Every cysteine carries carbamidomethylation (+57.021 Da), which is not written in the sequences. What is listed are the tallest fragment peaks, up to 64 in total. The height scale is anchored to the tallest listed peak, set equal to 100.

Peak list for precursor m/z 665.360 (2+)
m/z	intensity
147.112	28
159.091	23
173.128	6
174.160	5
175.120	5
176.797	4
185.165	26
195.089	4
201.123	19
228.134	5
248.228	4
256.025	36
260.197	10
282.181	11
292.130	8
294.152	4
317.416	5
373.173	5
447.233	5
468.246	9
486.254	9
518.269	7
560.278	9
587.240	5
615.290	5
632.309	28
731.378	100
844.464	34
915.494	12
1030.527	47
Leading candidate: LSVDAIVNAANSR - 0.99
Calculated monoisotopic mass: 1328.7048 Da; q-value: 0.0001
Fragment annotation:
173.128  a2
175.120  y1
201.123  b2
282.181  b3-H2O
373.173  internal SVDA
447.233  y4
468.246  b5-H2O
486.254  b5
518.269  y5
615.290  y6-NH3
632.309  y6
731.378  y7
844.464  y8
915.494  y9
1030.527  y10

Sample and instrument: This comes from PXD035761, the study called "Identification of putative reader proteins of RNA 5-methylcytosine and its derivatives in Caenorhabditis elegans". The sample derives from Caenorhabditis elegans. Recorded for this sample: material: whole worm lysate, RNA bait pulldown; time: gravid adult; medium: NGM plates with E. coli HB101. The protein sample was treated with trypsin for digestion. Measurements were performed with Q Exactive as the instrument. The software merged each recognised isotope cluster into one peak at charge 1.